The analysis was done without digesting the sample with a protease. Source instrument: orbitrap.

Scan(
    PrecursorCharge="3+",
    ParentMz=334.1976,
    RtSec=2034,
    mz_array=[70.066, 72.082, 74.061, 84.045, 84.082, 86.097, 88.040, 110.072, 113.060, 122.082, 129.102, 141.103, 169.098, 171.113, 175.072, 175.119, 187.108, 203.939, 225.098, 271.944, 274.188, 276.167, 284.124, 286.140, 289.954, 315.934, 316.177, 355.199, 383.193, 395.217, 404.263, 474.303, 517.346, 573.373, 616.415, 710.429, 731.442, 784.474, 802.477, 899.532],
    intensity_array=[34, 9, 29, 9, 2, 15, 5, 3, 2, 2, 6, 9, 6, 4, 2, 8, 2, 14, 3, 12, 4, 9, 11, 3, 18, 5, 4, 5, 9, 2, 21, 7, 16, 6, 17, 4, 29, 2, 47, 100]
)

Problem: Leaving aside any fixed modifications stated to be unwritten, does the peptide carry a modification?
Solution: No, nothing to report.

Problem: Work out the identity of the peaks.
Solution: 70.07 [immonium P]; 72.08 [immonium V]; 74.06 [a1]; 84.08 [immonium K-NH3]; 86.10 [immonium L/I]; 88.04 [immonium D]; 141.10 [int. PA-CO]; 169.10 [int. PA]; 171.11 [a2]; 175.12 [y1]; 276.17 [y2]; 284.12 [int. PAD]; 286.14 [int. ADV]; 383.19 [int. PADV]; 404.26 [y3]; 517.35 [y4]; 616.42 [y5]; 731.44 [y6]; 784.47 [y7-H2O]; 802.48 [y7]; 899.53 [y8]

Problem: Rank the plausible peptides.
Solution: TPADVIKTR
Confidence in the match: confident
Could also be: -

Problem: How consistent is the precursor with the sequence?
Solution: The expected m/z is 334.1977, making the error -0.3 ppm.